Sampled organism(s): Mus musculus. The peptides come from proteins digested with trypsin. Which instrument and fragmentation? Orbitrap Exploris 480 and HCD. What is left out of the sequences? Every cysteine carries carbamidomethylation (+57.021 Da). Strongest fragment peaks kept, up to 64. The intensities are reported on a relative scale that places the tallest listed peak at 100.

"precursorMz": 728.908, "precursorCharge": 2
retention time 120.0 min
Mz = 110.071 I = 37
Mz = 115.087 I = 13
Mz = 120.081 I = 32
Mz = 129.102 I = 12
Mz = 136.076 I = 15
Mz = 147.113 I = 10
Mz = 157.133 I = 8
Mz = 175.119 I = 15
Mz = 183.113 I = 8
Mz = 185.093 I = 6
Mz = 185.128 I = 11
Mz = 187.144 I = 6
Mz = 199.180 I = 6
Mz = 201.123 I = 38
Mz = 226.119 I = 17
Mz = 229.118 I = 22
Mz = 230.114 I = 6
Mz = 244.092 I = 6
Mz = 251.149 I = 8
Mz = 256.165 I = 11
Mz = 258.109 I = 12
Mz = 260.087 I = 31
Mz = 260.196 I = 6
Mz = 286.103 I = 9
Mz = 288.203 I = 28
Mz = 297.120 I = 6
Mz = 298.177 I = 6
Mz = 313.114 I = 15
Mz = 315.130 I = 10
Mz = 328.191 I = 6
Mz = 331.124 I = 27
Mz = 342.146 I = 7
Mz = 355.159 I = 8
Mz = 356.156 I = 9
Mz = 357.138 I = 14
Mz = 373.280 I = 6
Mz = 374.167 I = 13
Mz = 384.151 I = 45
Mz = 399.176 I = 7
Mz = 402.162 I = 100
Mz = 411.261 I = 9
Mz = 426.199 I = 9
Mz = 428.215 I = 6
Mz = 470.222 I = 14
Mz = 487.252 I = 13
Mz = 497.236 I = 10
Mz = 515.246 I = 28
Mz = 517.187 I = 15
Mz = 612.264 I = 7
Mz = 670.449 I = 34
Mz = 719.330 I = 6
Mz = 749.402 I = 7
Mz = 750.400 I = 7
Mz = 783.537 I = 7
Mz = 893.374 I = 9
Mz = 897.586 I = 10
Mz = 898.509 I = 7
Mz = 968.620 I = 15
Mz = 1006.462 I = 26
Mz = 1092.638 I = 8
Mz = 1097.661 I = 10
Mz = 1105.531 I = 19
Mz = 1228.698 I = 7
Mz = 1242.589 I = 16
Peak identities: 147.113 y1, 260.196 y2, 373.280 y3, 670.449 y6, 783.537 y7, 897.586 y8, 968.620 y9, 1097.661 y10, 1228.698 y11, 229.118 b2, 129.102 y1-H2O, 342.146 b3-H2O, 201.123 a2
Match: EVMEANLPSILLK (prob. 0.99)
Chemical formula: C65H113N15O20S | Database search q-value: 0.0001 | Measured neutral mass: 1455.801 Da | Stretches of unproven order: E1-V2, P8-I10